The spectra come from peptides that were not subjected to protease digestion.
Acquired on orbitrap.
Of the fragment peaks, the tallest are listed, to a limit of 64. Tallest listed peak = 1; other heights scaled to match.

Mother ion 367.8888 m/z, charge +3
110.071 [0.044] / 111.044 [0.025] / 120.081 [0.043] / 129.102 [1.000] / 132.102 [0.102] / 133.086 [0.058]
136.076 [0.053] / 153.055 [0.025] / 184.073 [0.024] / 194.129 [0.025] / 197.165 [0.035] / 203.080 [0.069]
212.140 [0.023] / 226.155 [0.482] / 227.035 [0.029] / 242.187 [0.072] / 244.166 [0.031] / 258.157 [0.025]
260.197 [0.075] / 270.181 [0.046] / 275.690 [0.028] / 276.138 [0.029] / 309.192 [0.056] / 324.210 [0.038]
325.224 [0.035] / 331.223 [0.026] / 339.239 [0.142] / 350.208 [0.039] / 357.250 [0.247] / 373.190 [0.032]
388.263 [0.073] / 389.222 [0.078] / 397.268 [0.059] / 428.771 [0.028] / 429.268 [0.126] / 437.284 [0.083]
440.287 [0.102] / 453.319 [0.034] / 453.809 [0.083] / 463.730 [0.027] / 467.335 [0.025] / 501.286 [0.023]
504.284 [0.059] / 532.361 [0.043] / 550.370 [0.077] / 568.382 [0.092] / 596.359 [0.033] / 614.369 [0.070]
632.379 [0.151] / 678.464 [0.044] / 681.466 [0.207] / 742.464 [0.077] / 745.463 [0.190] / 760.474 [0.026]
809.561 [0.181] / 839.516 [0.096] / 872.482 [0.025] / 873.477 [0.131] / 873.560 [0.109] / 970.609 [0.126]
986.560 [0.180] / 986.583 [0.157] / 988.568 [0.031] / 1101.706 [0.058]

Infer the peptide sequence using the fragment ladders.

For precursor m/z 367.8888 and charge 3+: neutral mass 1100.645 Da.

y series read C-terminus first; origin at water plus a proton (19.018):
y1 132.102: +113.084 = L/I
y2 260.197: +128.095 = K
y3 357.250: +97.053 = P
y4 504.284: +147.034 = M(+15.99)
y5 632.379: +128.095 = K
y6 745.463: +113.084 = L/I
y7 873.560: +128.097 = K
y8 970.609: +97.049 = P
The last y ion falls 131.04 short of MH+, which corresponds to M

The matched peptide reads MPKIKM[+15.9949]PKI and has a calculated mass of 1100.645 Da. The mass differences alone cannot distinguish L from I.

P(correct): 0.99
Fragment matches:
y1 132.10
y2 260.20
y3 357.25
y4 504.28
y5 632.38
y6 745.46
y7 873.56
y7 2+ 437.28
y8 970.61
y8 3+ 324.21
y2-H2O 242.19
y3-H2O 339.24
y4-CH4SO 440.29
y5-CH4SO 568.38
y6-CH4SO 681.47
y7-CH4SO 809.56
y7-NH3 2+ 428.77